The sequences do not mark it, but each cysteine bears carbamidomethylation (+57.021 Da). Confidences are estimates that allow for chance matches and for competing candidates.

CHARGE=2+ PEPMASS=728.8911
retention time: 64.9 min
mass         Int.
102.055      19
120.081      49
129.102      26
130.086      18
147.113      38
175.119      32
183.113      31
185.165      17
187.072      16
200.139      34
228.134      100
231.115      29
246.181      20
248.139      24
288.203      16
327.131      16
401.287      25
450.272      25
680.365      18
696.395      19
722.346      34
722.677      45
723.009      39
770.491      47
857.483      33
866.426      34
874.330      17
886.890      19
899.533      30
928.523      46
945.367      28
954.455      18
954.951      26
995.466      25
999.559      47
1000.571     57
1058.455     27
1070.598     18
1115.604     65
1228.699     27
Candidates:
#1 ADLSAAAEGIQLAAR: probable, 90%
Chemical formula: C61H105N19O22
Intensity explained: 21%
Bond coverage: 6 of 14
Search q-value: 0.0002
Protein's organism: Ectocarpus siliculosus
Peak identities: {"Imm-E": 102.055, "y1": 175.119, "b2": 187.072, "y8": 857.483, "y9": 928.523, "y10": 999.559, "y10 isotope": 1000.571, "y11": 1070.598}
Likely also present: GAVLDTEGQAIILR [z=2] - b3 228.134, y2 288.203, y3 401.287, y7 770.491, y8 899.533, y10 1115.604, y11 1228.699

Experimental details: Origin (species): Ectocarpus siliculosus. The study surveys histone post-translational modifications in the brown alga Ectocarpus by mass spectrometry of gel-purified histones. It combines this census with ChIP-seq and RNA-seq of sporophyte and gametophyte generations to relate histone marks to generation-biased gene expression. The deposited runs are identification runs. The sample: strain: Ec32; material: histones from isolated nuclei; extract: acid-extracted histones, SDS-PAGE gel band, protease digest. Proteins were cut into peptides with trypsin. The fragmentation method was HCD, and the measurements were made on Q Exactive HF-X.